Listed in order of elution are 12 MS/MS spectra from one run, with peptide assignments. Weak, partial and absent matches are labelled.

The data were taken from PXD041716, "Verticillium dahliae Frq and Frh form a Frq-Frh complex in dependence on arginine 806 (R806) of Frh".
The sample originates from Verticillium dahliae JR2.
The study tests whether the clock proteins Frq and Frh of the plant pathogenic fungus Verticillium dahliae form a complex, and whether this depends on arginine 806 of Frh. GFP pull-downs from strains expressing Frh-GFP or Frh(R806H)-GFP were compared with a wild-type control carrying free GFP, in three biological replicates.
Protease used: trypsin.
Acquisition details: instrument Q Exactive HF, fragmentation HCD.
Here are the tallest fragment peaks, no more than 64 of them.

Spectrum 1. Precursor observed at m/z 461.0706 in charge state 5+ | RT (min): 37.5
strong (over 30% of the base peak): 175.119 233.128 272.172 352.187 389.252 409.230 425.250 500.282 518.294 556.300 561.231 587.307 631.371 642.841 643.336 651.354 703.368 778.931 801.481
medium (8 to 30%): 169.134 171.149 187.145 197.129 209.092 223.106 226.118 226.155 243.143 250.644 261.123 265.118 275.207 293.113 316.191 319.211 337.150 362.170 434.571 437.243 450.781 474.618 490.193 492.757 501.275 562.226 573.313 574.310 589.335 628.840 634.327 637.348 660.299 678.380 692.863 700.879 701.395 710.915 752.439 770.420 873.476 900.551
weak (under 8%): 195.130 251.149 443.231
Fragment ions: 195.130 y3++ | 226.155 b2 | 250.644 y4-H2O++ | 275.207 y2 | 316.191 y5++ | 362.170 int(PYT) | 389.252 y3 | 434.571 b11+++ | 450.781 y8++ | 500.282 y4-H2O | 518.294 y4 | 574.310 b10-NH3++ | 589.335 b5 | 631.371 y5 | 642.841 b11-NH3++ | 643.336 b11-NH3++ 13C | 651.354 b11++ | 700.879 b12++ | 710.915 y13++ | 770.420 b14-NH3++ | 778.931 b14++ | 801.481 y7 | 900.551 y8
Candidate peptides:
  KPYTVKYGLNHVVGLIENKK selected as M+1 [99%]
Protein: 60S ribosomal protein L8 (BJF96_g85, A0A2J8CGX8)

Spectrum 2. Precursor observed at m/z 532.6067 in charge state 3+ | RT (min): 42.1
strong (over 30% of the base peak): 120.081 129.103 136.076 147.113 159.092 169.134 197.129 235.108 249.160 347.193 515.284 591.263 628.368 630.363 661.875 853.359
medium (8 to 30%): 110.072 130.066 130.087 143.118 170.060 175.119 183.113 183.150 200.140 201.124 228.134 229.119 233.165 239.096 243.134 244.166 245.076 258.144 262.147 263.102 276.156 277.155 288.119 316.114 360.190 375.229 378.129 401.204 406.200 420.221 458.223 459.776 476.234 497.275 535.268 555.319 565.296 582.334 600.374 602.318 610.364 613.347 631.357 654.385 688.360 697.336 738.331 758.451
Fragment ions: 120.081 imm(F) | 129.103 y1-H2O | 130.087 y1-NH3 | 147.113 y1 | 258.144 b5++ | 276.156 y2 | 288.119 int(TAD) | 316.114 int(DEA) | 347.193 y3 | 378.129 int(DFD) | 401.204 int(TADL) | 458.223 y4-H2O | 476.234 y4 | 497.275 b5-H2O | 515.284 b5 | 591.263 y5 | 600.374 a6 | 628.368 b6 | 738.331 y6 | 853.359 y7
Candidate peptides:
  KVTADLIDFDEAEK selected as M+2 [99%]
Protein: Arf-GAP domain-containing protein (BJF96_g3403, A0A2J8D7M0)

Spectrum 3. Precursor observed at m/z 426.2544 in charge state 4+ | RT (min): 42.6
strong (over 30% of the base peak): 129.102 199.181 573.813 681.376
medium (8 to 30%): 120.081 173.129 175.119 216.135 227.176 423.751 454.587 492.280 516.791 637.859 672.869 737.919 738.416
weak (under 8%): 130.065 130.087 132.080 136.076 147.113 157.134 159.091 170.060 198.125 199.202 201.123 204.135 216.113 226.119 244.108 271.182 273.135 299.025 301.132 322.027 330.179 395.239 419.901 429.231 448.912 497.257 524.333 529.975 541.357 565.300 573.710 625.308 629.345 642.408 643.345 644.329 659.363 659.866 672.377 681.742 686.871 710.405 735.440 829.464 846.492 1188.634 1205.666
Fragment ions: 120.081 imm(F) | 159.091 imm(W) | 173.129 int(IS-CO) | 175.119 y1 | 198.125 int(SK-H2O) | 199.181 a2 | 201.123 int(IS) | 216.113 int(WG-CO) | 216.135 int(SK) | 227.176 b2 | 244.108 int(WG) | 271.182 y4++ | 273.135 int(NW-CO) | 301.132 int(NW) | 330.179 int(SKN) | 395.239 y6++ | 423.751 y7++ | 454.587 y11+++ | 492.280 y12+++ | 516.791 y8++ | 524.333 y4-NH3 | 529.975 y13+++ | 541.357 y4 | 565.300 y9-NH3++ | 573.813 y9++ | 637.859 y10++ | 642.408 y5 | 672.869 y11-NH3++ | 681.376 y11++ | 737.919 y12++ | 738.416 y12++ 13C | 829.464 y7-NH3 | 846.492 y7
Candidate peptides:
  IIISKNWGFTPLRR selected as M+1 [99%]
Protein: Uncharacterized protein (BJF96_g7221, A0A2J8BXG0)

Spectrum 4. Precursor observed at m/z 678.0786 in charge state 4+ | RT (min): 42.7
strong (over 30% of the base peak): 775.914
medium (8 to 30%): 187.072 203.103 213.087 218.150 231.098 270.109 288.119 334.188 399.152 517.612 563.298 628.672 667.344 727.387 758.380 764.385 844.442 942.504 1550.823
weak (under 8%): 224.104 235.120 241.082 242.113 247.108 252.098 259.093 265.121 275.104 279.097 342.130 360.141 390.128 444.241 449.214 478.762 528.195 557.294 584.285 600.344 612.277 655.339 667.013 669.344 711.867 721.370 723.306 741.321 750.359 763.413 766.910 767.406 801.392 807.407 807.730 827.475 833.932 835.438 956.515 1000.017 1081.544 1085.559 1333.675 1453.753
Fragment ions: 187.072 b2 | 203.103 int(TE-CO) | 213.087 int(DP) | 218.150 y2 | 231.098 int(TE) | 235.120 int(HP) | 241.082 int(EE-H2O) | 259.093 int(EE) | 270.109 b3-H2O | 279.097 int(YD) | 288.119 b3 | 334.188 int(PVH) | 342.130 int(TEE-H2O) | 360.141 int(TEE) | 399.152 b4-H2O | 444.241 y4 | 449.214 int(DPVH) | 478.762 y8++ | 517.612 y14+++ | 528.195 b5-H2O | 563.298 y15+++ | 600.344 y5 | 628.672 y17+++ | 667.013 y18+++ | 667.344 y18+++ 13C | 721.370 y19+++ | 727.387 y13++ | 764.385 y20+++ | 766.910 y14-H2O++ | 767.406 y14-NH3++ | 775.914 y14++ | 827.475 y7 | 835.438 y15-H2O++ | 844.442 y15++ | 942.504 y17++ | 956.515 y8 | 1000.017 y18++ | 1081.544 y19++ | 1085.559 y9 | 1550.823 y14
Candidate peptides:
  DATEEYDPVHPPGTLEENLRPEAK selected as M+2 [99%]
Protein: L-lactate dehydrogenase (cytochrome) (BJF96_g4842, A0A2J8FT97)

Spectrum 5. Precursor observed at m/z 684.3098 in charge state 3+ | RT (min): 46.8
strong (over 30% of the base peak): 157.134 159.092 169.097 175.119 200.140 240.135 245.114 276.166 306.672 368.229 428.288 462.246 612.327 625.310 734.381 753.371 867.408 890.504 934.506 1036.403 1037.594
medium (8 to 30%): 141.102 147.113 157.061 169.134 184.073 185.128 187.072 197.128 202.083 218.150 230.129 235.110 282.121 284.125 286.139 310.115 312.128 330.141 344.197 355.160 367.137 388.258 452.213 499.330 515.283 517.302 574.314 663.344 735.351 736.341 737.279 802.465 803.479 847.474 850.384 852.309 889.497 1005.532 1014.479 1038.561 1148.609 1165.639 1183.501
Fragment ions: 157.134 a2 | 159.092 imm(W) | 175.119 y1 | 185.128 b2 | 276.166 y2 | 286.139 int(LN(deam)G) | 310.115 int(N(deam)GH) | 367.137 int(N(deam)GHG) | 462.246 y3 | 625.310 y4 | 736.341 y5-NH3 | 753.371 y5 | 850.384 y6-NH3 | 867.408 y6 | 1014.479 y7 | 1183.501 b12
Candidate peptides:
  ALN(deam)GHGPSADDFNQYWTR selected as M+1 [90%]

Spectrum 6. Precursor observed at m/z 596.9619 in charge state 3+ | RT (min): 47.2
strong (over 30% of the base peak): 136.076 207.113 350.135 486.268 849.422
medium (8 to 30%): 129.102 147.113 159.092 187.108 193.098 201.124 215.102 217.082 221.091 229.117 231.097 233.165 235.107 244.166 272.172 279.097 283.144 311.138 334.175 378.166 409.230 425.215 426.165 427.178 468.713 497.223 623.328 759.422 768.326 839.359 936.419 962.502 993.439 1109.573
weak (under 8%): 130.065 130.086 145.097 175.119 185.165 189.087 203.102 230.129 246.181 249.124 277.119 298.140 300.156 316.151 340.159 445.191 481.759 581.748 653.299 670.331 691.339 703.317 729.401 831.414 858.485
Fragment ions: 129.102 y1-H2O | 130.086 y1-NH3 | 136.076 imm(Y) | 147.113 y1 | 187.108 int(DV-CO) | 201.124 int(VT) | 203.102 int(TE-CO) | 207.113 a2 | 215.102 int(DV) | 231.097 int(TE) | 235.107 b2 | 249.124 int(EF-CO) | 277.119 int(EF) | 279.097 int(YD) | 298.140 int(DVT-H2O) | 316.151 int(DVT) | 340.159 int(PGGQ) | 350.135 b3 | 378.166 int(YDV) | 425.215 y8++ | 445.191 int(DVTE) | 481.759 y9++ | 486.268 y5 | 623.328 y6 | 670.331 y12++ | 831.414 y8-H2O | 849.422 y8 | 962.502 y9 | 1109.573 y10
Candidate peptides:
  AYDVTEFLPEHPGGQK selected as M+1 [99%]

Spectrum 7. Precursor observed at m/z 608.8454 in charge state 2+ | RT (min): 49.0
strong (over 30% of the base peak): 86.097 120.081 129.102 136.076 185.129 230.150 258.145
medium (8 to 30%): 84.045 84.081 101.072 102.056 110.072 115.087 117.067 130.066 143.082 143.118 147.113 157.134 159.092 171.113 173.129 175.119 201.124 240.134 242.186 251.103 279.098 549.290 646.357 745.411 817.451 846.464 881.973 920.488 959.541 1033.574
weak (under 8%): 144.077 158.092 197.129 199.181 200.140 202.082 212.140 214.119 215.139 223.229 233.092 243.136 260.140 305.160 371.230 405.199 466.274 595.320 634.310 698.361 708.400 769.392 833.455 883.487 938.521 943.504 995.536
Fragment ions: 84.081 imm(K-NH3) | 86.097 imm(L/I) | 117.067 a1 | 129.102 y1-H2O | 147.113 y1 | 230.150 a2 | 240.134 b2-H2O | 258.145 b2 | 371.230 b3 | 549.290 y5 | 745.411 y7 | 846.464 y8 | 959.541 y9
Candidate peptides:
  (cam)-SLLTPVSSLDK [65%]

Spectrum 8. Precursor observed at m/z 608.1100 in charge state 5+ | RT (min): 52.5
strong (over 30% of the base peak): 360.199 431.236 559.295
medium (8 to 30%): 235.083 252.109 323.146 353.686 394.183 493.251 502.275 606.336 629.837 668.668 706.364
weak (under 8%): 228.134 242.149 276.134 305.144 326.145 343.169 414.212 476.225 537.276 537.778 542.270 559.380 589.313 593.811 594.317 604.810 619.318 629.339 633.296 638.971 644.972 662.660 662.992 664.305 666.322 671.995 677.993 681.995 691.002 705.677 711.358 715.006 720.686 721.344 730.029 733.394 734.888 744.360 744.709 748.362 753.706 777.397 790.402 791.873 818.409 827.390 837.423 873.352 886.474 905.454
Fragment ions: 228.134 int(LN) | 235.083 b2-NH3 | 242.149 int(AAV) | 252.109 b2 | 276.134 int(AFG) | 323.146 b3 | 343.169 y3-NH3 | 353.686 y7++ | 360.199 y3 | 394.183 b4 | 414.212 y4-NH3 | 431.236 y4 | 476.225 b5-NH3 | 493.251 b5 | 502.275 y5 | 542.270 y6-NH3 | 559.295 y6 | 589.313 b6-NH3 | 606.336 b6 | 644.972 b17+++ | 677.993 b18+++ | 706.364 y7 | 730.029 b20+++ | 753.706 b21+++ | 777.397 y8 | 818.409 b8 | 905.454 y10
Candidate peptides:
  NHAAVLPDC(cam)NKNHFLNSVVGAAFGAAGQR selected as M+1 [85%]

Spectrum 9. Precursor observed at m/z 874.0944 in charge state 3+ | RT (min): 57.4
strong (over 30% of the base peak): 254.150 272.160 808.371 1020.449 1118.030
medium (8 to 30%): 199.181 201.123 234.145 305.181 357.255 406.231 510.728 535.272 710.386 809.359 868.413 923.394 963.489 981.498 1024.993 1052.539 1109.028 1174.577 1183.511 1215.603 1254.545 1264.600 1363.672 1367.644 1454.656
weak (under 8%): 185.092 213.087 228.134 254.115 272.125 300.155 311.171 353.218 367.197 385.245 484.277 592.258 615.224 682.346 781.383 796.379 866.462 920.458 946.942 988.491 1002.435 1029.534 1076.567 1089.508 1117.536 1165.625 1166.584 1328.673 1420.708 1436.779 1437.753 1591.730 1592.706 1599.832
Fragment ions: 185.092 int(PD-CO) | 201.123 int(SL) | 213.087 int(PD) | 234.145 y2 | 254.150 b3-H2O | 272.160 b3 | 300.155 int(LGE) | 305.181 y3 | 385.245 b4 | 406.231 y4 | 510.728 y10++ | 535.272 y5 | 592.258 y11++ | 615.224 int(PDGSEE) | 796.379 y15++ | 808.371 y8 | 923.394 y9 | 946.942 y18++ | 1002.435 y10-H2O | 1020.449 y10 | 1024.993 y20++ | 1089.508 y21++ | 1109.028 y22-H2O++ | 1118.030 y22++ | 1165.625 b12 | 1174.577 y23++ | 1183.511 y11 | 1254.545 y12 | 1367.644 y13 | 1436.779 b15 | 1454.656 y14 | 1591.730 y15 | 1599.832 b16
Candidate peptides:
  ASLLGEGVSLTHSIAYPDGSEETASK selected as M+1 [99%]
Protein: Dihydroneopterin aldolase/epimerase domain-containing protein (BJF96_g7535, A0A2J8BWV5)

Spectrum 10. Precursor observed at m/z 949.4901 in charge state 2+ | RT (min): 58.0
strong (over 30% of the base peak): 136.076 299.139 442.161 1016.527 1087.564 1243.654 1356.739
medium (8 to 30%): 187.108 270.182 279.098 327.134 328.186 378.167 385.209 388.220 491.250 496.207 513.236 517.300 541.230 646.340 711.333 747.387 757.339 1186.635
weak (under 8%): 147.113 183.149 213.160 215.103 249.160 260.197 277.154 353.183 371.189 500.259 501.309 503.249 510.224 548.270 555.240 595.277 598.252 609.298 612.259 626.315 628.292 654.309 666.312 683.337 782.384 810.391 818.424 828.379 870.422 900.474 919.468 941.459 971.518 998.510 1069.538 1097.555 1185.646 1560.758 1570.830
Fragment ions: 136.076 imm(Y) | 147.113 y1 | 187.108 int(DV-CO) | 213.160 int(VL) | 215.103 int(DV) | 260.197 y2 | 270.182 int(VLG) | 279.098 int(YD) | 299.139 a2 | 327.134 b2 | 328.186 int(DVL) | 378.167 int(YDV) | 385.209 int(DVLG) | 442.161 b3 | 491.250 int(YDVL) | 500.259 y9-NH3++ | 513.236 a4 | 517.300 y4 | 541.230 b4 | 626.315 a5 | 628.292 int(PTATEQ) | 646.340 y5 | 654.309 b5 | 683.337 a6 | 711.333 b6 | 747.387 y6 | 818.424 y7 | 919.468 y8 | 998.510 y9-H2O | 1016.527 y9 | 1087.564 y10 | 1186.635 y11 | 1243.654 y12 | 1356.739 y13 | 1570.830 y15
Candidate peptides:
  YYDVLGVAPTATEQELK selected as M+1 [99%]
Protein: Mitochondrial protein import protein MAS5 (BJF96_g2164, A0A2J8DVJ7)

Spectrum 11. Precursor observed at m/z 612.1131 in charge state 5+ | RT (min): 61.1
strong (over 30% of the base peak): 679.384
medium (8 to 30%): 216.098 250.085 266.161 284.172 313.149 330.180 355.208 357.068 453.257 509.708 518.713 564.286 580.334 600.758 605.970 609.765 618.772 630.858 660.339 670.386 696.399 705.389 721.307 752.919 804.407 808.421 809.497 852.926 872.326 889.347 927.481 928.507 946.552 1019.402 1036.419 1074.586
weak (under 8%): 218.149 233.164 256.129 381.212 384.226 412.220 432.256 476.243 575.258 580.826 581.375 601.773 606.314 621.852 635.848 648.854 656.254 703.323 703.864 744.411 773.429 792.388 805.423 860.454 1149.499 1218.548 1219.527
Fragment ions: 216.098 int(SQ) | 266.161 y2-H2O | 284.172 y2 | 313.149 int(PTN) | 355.208 y3 | 412.220 int(PTNV) | 453.257 y12+++ | 509.708 b9-H2O++ | 518.713 b9++ | 575.258 b10++ | 580.334 y10++ | 581.375 y5 | 609.765 b11-H2O++ | 618.772 b11++ | 621.852 y11-H2O++ | 630.858 y11++ | 656.254 b6-NH3 | 670.386 y12-H2O++ | 679.384 y12++ | 696.399 y6 | 703.323 b13-NH3++ | 744.411 y13-NH3++ | 752.919 y13++ | 808.421 y14-NH3++ | 809.497 y7 | 860.454 y15++ | 872.326 b8-NH3 | 889.347 b8 | 946.552 y8 | 1019.402 b9-NH3 | 1036.419 b9 | 1074.586 y19-H2O++ | 1149.499 b10 | 1218.548 b11-H2O | 1219.527 b11-NH3
Candidate peptides:
  QADKDDSEFLSVSQFPTNVHLDLIAHK selected as M+2 [98%]

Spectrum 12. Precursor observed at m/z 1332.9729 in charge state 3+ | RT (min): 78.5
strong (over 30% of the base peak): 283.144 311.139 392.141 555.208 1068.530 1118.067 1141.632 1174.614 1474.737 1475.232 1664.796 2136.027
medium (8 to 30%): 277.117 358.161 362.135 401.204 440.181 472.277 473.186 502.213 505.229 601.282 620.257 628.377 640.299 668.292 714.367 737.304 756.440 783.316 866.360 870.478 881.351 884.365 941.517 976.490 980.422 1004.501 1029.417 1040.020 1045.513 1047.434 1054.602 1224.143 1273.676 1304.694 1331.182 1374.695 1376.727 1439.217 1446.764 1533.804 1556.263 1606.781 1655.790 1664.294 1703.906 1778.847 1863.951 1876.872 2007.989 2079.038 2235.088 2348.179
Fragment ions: 277.117 int(FE) | 283.144 a2 | 311.139 b2 | 358.161 int(EDL) | 401.204 int(SDVV) | 440.181 b3 | 472.277 y4 | 473.186 int(EDLD) | 505.229 int(FEDL) | 555.208 b4 | 628.377 y5 | 640.299 a5 | 668.292 b5 | 756.440 y6 | 783.316 b6 | 866.360 b7-H2O | 870.478 y7 | 884.365 b7 | 941.517 y8 | 1004.501 y19++ | 1029.417 b8-H2O | 1040.020 y20++ | 1047.434 b8 | 1054.602 y9 | 1068.530 y21++ | 1118.067 y22++ | 1141.632 y10 | 1174.614 y23++ | 1224.143 y24++ | 1273.676 y25++ | 1304.694 y11 | 1331.182 y26++ | 1374.695 y27++ | 1439.217 y28++ | 1446.764 y13 | 1474.737 y29++ | 1475.232 y29++ 13C | 1533.804 y14 | 1556.263 y30++ | 1606.781 y31++ | 1655.790 y32-NH3++ | 1664.294 y32++ | 1664.796 y32++ 13C | 1703.906 y16 | 1863.951 y17 | 2007.989 y19 | 2079.038 y20 | 2136.027 y21 | 2235.088 y22 | 2348.179 y23
Candidate peptides:
  YFEDLDTYAESDVVIVGAGSC(cam)GLSAAYSLANQRPDLK selected as M+2 [99%]
Protein: Thiamine thiazole synthase (thi4, U6EAH4)